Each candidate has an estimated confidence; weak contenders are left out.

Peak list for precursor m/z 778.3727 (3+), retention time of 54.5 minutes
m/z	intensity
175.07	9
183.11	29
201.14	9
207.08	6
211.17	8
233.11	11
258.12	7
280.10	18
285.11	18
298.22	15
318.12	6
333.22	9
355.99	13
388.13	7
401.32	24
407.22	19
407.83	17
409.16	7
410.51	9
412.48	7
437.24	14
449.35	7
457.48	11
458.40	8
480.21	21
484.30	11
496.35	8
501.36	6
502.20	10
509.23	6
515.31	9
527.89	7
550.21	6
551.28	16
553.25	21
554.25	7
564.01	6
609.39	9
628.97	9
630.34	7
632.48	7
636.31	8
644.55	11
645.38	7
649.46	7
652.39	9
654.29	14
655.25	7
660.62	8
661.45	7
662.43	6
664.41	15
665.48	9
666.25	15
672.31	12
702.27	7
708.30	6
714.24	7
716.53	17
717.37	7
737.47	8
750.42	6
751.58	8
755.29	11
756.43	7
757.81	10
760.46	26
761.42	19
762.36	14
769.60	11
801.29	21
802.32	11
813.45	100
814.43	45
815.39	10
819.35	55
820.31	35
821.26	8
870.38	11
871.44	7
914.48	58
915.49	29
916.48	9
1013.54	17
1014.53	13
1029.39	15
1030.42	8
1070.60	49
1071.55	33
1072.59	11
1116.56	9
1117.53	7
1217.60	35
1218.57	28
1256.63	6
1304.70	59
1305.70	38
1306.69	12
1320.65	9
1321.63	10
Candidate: FHAGASTM(ox)PLSFGVTPYGYASR [99%]
Molecular formula: C106H153N27O31S | Theoretical neutral mass: 2332.0947 Da | Mass error: +0.7 ppm | Backbone bonds with an ion: 14 of 21 | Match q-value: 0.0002 | Source protein: Myomesin-1 (MYOM1, P52179) | Taxon: Homo sapiens | Measured neutral mass: 2332.096 Da | Stretches of unproven order: F1-H2, A3-G4, S6-T7, P9-L10, P16-G18, A20-S21
Fragment annotation: 813.45 [y7], 1304.70 [y12], 914.48 [y8], 819.35 [b8], 1070.60 [y10], 814.43 [y7 13C], 1305.70 [y12 13C], 1217.60 [y11], 820.31 [b8 13C], 1071.55 [y10 13C], 915.49 [y8 13C], 1218.57 [y11 13C], 553.25 [y5 or b6-H2O], 407.22 [y7²⁺], 285.11 [b2], 1013.54 [y9], 1029.39 [b10], 654.29 [b7-H2O], 1014.53 [y9 13C], 672.31 [b7], 484.30 [b5], 757.81 [y14²⁺], 410.51 [b8²⁺], 609.39 [y11²⁺], 1116.56 [b11], 175.07 [y1], 333.22 [y3], 515.31 [b10²⁺], 1320.65 [b13], 1030.42 [b10 13C], 496.35 [y4], 655.25 [b7-H2O 13C], 1117.53 [b11 13C], 632.48 [b12²⁺], 207.08 [b4²⁺]

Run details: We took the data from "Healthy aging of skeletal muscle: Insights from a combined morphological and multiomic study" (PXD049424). Sample: Homo sapiens. Conditions of this sample: material: skeletal muscle biopsy; clinical group: healthy (no neuromuscular disorder); extract: whole tissue protein lysate, tryptic digest. Proteins were subjected to digestion with trypsin. Instrument and fragmentation method: Orbitrap Fusion Lumos, HCD. Fragment tolerance: 0.5 m/z.